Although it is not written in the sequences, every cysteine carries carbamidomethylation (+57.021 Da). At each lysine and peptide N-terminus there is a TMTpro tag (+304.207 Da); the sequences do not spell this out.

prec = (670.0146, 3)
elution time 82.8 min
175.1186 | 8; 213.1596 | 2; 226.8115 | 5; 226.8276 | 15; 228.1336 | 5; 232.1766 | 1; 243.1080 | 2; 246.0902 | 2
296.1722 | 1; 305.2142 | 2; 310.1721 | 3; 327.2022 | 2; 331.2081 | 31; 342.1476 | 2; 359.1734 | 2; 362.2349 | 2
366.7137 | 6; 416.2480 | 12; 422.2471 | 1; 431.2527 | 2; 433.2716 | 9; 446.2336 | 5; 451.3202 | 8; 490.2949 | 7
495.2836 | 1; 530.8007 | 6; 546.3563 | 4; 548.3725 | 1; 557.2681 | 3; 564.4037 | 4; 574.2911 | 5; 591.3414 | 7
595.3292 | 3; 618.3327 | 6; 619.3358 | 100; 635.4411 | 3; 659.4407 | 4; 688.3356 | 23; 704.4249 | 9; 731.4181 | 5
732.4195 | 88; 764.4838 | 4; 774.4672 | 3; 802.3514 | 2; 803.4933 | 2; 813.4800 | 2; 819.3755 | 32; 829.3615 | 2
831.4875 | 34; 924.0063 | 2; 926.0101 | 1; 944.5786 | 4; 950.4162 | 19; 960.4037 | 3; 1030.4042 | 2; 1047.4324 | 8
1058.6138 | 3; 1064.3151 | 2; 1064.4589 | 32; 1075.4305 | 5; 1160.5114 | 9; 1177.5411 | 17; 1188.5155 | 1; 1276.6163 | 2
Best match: GAGEIVLNMMNQDGVR 0.99
Formula: C77[13C]7H143N23[15N]2O27S2
Intensity explained: 80%
Bond coverage: 14 of 15
Precursor neutral mass: 2007.022 Da
Peak identities:
  175.1186 y1
  213.1596 int. IV
  228.1336 int. LN
  243.1080 int. NQ
  246.0902 int. NM
  305.2142 intact tag
  327.2022 int. VLN
  331.2081 y3
  359.1734 int. LNM
  362.2349 b1
  433.2716 b2
  446.2336 y4
  490.2949 b3
  557.2681 y5-17
  574.2911 y5
  591.3414 a4
  619.3358 b4
  688.3356 y6
  704.4249 a5
  732.4195 b5
  802.3514 y7-17
  803.4933 a6
  813.4800 b6-18
  819.3755 y7
  831.4875 b6
  944.5786 b7
  950.4162 y8
  1047.4324 y9-17
  1058.6138 b8
  1064.4589 y9
  1160.5114 y10-17
  1177.5411 y10
  1276.6163 y11
Probable second peptide in the scan: GALIDSQAAIEALK (3+), giving y1 451.3202, b3 546.3563, y2 564.4037, y3 635.4411, b4 659.4407, y4 764.4838, b5 774.4672

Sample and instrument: Protein digestion was performed with trypsin. Instrument for these spectra: Orbitrap Fusion Lumos.